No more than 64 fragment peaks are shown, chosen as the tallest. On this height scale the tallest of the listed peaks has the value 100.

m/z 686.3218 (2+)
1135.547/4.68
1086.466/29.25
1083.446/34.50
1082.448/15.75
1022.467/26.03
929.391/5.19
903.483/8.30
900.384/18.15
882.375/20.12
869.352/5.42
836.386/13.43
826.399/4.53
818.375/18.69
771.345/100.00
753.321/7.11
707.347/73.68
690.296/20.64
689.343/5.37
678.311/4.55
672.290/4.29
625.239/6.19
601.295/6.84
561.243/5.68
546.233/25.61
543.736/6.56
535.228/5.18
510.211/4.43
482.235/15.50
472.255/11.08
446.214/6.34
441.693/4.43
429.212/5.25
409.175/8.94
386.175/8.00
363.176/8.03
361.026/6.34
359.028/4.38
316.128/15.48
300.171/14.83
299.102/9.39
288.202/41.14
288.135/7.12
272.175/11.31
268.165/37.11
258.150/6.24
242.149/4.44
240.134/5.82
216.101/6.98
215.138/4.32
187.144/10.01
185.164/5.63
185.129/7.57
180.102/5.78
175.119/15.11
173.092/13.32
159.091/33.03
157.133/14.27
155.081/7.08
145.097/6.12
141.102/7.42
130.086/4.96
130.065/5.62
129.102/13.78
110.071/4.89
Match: ATIWEPQHM[Oxidation]DK [99%]
Bond coverage: 6 of 10 | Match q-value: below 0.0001 | From protein: Protein EFR3 homolog A (Efr3a, Q8BG67) | Residues: 186-196 | Protein's organism: Mus musculus | Precursor neutral mass: 1370.629 Da | Order not fixed by the main ion series: A1-T2, P6-Q7, M9-K11
Fragment matches:
1135.547/4.68 <y9-CH4SO>
1086.466/29.25 <y8>
1083.446/34.50 <?>
1082.448/15.75 <?>
1022.467/26.03 <y8-CH4SO>
929.391/5.19 <?>
903.483/8.30 <?>
900.384/18.15 <y7>
882.375/20.12 <y7-H2O>
869.352/5.42 <?>
836.386/13.43 <y7-CH4SO>
826.399/4.53 <?>
818.375/18.69 <?>
771.345/100.00 <y6>
753.321/7.11 <?>
707.347/73.68 <y6-CH4SO>
690.296/20.64 <?>
689.343/5.37 <?>
678.311/4.55 <?>
672.290/4.29 <?>
625.239/6.19 <internal PQHM[Oxidation]D>
601.295/6.84 <b5>
561.243/5.68 <?>
546.233/25.61 <y4>
543.736/6.56 <y8(2+)>
535.228/5.18 <y8-NH3(2+)>
510.211/4.43 <internal PQHM[Oxidation]>
482.235/15.50 <b8(2+)>
472.255/11.08 <b4>
446.214/6.34 <?>
441.693/4.43 <y7-H2O(2+)>
429.212/5.25 <internal IWE>
409.175/8.94 <y3>
386.175/8.00 <y6(2+)>
363.176/8.03 <internal PQH>
361.026/6.34 <?>
359.028/4.38 <?>
316.128/15.48 <internal WE>
300.171/14.83 <internal IW>
299.102/9.39 <?>
288.202/41.14 <?>
288.135/7.12 <internal WE-CO>
272.175/11.31 <internal IW-CO>
268.165/37.11 <b3-H2O>
258.150/6.24 <?>
242.149/4.44 <?>
240.134/5.82 <?>
216.101/6.98 <?>
215.138/4.32 <internal TI>
187.144/10.01 <internal TI-CO>
185.164/5.63 <?>
185.129/7.57 <?>
180.102/5.78 <?>
175.119/15.11 <?>
173.092/13.32 <b2>
159.091/33.03 <immonium W>
157.133/14.27 <?>
155.081/7.08 <b2-H2O>
145.097/6.12 <a2>
141.102/7.42 <?>
130.086/4.96 <y1-NH3>
130.065/5.62 <?>
129.102/13.78 <y1-H2O>
110.071/4.89 <immonium H>

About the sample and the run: Source organism: Mus musculus. Proteolytic enzyme: trypsin. Peptides were fragmented with HCD and the spectra were recorded on Orbitrap Fusion Lumos.